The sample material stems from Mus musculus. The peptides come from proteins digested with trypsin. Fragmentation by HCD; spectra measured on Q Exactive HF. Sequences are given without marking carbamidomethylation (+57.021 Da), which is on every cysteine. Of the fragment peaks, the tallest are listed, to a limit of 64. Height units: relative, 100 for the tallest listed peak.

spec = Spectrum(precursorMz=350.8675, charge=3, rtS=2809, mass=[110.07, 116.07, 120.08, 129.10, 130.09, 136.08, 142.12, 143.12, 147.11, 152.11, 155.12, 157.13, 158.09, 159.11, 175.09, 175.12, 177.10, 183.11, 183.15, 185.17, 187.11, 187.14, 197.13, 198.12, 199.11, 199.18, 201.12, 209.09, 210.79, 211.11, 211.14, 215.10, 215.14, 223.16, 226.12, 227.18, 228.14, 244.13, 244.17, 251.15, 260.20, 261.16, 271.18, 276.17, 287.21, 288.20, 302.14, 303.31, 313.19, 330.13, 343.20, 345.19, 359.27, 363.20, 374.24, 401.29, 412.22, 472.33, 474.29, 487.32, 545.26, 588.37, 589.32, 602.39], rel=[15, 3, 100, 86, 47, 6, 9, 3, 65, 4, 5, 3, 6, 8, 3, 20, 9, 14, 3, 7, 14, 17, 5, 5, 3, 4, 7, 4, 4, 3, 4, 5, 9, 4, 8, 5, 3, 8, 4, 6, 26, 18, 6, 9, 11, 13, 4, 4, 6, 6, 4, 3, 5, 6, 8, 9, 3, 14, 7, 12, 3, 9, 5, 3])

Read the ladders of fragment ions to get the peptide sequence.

The precursor at m/z 350.8675, charge 3+, has a neutral mass of 1049.581 Da.

Starting from water plus a proton (19.018), the y series reads from the C-terminus:
y1 147.11: +128.09 = K
y2 260.20: +113.09 = L/I
y3 359.27: +99.07 = V
y4 474.29: +115.02 = D
y5 589.32: +115.03 = D
Remaining mass between the last y ion and MH+: 461.27 = residues not identified by this step

Here is the b series, read from the N-terminus and starting from a proton (1.007):
b2 276.17: +275.16 = a gap, perhaps F + K
b3 363.20: +87.03 = S

The complement of y 589.32 lies 99.08 from b 363.20: V

Result: [275.16]SVDDVLK, incomplete where a mass is shown. Any L could be I.

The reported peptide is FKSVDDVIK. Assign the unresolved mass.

FK accounts for the 275.16 gap (calc. 275.163).
Peptide mass: 1049.576 Da (calculated).

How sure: 99%
Peaks accounted for: Imm-F = 120.08 | y1-H2O = 129.10 | y1 = 147.11 | y1-NH3 = 130.09 | y2 = 260.20 | b2 = 276.17 | y4 = 474.29 | VDD internal = 330.13 | b3 = 363.20 | y3 = 359.27 | y5 = 589.32 | SVD internal = 302.14 | parent-NH3^3 = 345.19